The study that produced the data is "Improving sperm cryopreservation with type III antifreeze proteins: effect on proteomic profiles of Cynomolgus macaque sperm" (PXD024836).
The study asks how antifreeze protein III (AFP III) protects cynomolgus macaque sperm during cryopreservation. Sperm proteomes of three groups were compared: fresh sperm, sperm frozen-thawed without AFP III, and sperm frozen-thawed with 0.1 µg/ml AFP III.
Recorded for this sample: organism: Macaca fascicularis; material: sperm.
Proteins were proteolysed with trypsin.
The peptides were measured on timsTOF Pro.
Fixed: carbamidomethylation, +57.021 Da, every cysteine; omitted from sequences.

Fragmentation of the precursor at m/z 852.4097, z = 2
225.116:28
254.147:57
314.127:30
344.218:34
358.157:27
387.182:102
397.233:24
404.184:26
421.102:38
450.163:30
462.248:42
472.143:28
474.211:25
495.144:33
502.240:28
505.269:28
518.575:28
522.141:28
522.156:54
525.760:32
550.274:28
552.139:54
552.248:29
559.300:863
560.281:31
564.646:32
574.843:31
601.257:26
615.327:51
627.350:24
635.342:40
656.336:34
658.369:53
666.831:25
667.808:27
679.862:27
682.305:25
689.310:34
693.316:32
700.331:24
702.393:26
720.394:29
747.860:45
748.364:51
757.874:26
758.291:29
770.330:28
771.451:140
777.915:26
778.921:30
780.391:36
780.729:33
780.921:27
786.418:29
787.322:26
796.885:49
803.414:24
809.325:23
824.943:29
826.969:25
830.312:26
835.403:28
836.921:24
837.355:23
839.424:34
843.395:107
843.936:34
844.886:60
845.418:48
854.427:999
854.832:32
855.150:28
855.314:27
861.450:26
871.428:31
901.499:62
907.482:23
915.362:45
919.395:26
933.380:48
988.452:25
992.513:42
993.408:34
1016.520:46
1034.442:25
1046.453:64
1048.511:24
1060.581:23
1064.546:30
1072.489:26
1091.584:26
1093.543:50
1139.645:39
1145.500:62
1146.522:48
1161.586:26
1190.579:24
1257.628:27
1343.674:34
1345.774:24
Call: ASIDSSQDELVPTDVK (highly likely)
Molecular formula: C71H118N18O30 | Calculated mass: 1702.8261 Da | Bonds covered: 7 of 15 | Observed mass: 1702.805 Da
Annotation: 559.300 is y5, 771.451 is y7, 843.395 is prec-H2O(2+), 387.182 is b4, 1046.453 is b10, 1145.500 is b11, 254.147 is b3-H2O, 658.369 is y6, 933.380 is b9, 915.362 is b9-H2O, 462.248 is y4, 689.310 is b7, 358.157 is internal DEL, 474.211 is b5